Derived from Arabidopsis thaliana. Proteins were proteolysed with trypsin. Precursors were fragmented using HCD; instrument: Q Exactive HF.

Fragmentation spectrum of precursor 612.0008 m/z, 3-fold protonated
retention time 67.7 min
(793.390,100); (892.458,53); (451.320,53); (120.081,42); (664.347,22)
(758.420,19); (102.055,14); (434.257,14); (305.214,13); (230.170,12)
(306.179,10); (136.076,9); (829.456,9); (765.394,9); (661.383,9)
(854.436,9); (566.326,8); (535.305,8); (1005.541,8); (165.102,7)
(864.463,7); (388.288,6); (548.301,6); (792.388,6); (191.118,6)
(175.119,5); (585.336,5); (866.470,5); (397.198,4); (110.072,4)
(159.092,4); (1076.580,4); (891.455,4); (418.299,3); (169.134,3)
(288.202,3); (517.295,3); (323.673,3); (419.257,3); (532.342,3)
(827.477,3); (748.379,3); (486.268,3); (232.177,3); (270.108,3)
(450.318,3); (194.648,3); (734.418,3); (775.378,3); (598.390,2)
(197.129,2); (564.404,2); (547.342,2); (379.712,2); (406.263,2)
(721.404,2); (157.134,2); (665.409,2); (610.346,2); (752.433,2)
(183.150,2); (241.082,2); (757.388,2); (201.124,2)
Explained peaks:
102.055	imm(E)
120.081	imm(F)
305.214	whole tag
306.179	y2(2+)
379.712	y3(2+)
406.263	a1
434.257	b1
451.320	y1
517.295	b2-18
535.305	b2
664.347	b3
758.420	y3
765.394	a4
775.378	b4-18
793.390	b4
829.456	y4
864.463	a5
892.458	b5
1005.541	b6
1076.580	b7
Candidate sequences:
1. [TMTpro]-ETEEVLAFC[Carbamidomethyl]K[TMTpro] [0.99]
Modifications: a TMTpro tag on the N-terminus, carbamidomethylation on C9 and a TMTpro tag on K10; Elemental formula: C69[13C]14H134N14[15N]4O25S; Calculated monoisotopic mass: 1832.9839 Da; Share of listed intensity explained: 68%; Bond coverage: 9 of 9; Measured neutral mass: 1832.981 Da